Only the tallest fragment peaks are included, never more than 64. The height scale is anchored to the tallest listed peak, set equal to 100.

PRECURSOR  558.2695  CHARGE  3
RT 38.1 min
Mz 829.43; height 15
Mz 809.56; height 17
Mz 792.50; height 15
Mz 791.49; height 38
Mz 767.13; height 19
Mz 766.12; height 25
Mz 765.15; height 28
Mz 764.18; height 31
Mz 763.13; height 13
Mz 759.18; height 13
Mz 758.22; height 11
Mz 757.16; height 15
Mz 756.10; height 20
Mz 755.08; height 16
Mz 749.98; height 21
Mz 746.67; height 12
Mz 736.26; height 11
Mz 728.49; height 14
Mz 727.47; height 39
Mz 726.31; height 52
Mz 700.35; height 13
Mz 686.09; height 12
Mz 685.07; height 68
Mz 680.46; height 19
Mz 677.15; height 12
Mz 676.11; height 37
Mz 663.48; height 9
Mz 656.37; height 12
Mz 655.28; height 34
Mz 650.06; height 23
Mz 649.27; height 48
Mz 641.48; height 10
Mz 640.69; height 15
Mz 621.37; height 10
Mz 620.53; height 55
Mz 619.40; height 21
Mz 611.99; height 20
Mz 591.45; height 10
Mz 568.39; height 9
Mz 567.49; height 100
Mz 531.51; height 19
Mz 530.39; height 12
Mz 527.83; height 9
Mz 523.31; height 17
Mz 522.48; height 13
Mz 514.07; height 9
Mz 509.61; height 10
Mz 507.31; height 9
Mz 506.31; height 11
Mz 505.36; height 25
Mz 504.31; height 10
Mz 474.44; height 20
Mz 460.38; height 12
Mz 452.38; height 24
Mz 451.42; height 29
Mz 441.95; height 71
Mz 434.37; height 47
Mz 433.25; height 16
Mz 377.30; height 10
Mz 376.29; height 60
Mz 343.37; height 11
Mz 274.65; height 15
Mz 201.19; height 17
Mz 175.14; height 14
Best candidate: [iTRAQ8plex]-ENAGDRADFW[Dioxidation]R
Confidence: probable, 90%
Theoretical neutral mass: 1671.7908 Da
Share of listed intensity explained: 36%
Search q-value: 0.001
Measured neutral mass: 1671.787 Da
Order taken from the database: N2-A3, G4-D5, F9-W10
Fragment matches: 175.14 (y1+), 434.37 (b1+), 441.95 (y6++), 474.44 (b6++), 527.83 (y8++), 567.49 (b8++), 591.45 (a3+), 619.40 (b3+), 620.53 (y10++), 655.28 (y4+), 656.37 (y4+ M+1), 726.31 (y5+), 749.98 (b10++), 791.49 (b5+), 792.50 (b5+ M+1)

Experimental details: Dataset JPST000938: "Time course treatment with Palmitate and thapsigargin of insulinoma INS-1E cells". Sampled organism(s): Rattus rattus. Rat INS-1E insulinoma cells were treated with palmitate or thapsigargin over a time course (0, 4, 16, 24 h) in biological duplicate, each set labelled with iTRAQ 8-plex. The study maps the beta-cell proteome response to lipotoxicity and ER stress. Sample conditions: material: INS-1E insulinoma cells; strain: INS-1E. Digestion protease: trypsin. These are CID spectra acquired on LTQ Orbitrap Velos. Fragment m/z values are accurate only to about 0.5.